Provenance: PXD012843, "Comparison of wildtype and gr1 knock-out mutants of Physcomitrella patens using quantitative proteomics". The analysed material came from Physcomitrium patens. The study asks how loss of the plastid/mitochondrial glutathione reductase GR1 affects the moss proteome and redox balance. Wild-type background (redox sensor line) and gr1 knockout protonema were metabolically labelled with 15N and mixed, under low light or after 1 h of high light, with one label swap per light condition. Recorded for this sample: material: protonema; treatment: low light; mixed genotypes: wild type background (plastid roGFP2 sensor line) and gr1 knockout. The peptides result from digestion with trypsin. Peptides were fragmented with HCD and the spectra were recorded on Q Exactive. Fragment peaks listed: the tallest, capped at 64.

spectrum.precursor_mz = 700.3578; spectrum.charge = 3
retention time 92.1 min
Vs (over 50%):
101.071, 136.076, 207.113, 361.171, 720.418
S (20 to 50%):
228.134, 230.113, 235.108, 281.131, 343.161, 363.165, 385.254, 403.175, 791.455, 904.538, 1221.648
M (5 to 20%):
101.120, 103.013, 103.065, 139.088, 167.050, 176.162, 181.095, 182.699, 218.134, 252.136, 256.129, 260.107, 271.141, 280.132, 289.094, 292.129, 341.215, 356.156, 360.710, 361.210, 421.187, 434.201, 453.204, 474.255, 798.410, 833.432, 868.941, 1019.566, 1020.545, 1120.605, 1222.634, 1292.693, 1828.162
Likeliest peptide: AYQAASNTATTDLAPTHPIR - very high, 99%
PTMs: none | Elemental formula: C90H143N27O31 | Calculated mass: 2098.0443 Da | Error: +3.4 ppm | Bond coverage: 11 of 19 | Neutral mass: 2098.052 Da
Fragment matches: 385.254 y(3) +PIR; 720.418 y(6) +PTH; 360.710 y(6)(2+); 791.455 y(7) +A; 904.538 y(8) +L; 1019.566 y(9) +D; 1120.605 y(10) +T; 1221.648 y(11) +T; 1292.693 y(12) +A; 833.432 y(16)(2+); 868.941 y(17)(2+) +A; 235.108 b(2) +AY; 363.165 b(3) +Q; 434.201 b(4) +A; 207.113 a(2); 230.113 int(AAS); 271.141 int(QAA); 292.129 int(YQ); 101.071 imm Q; 136.076 imm Y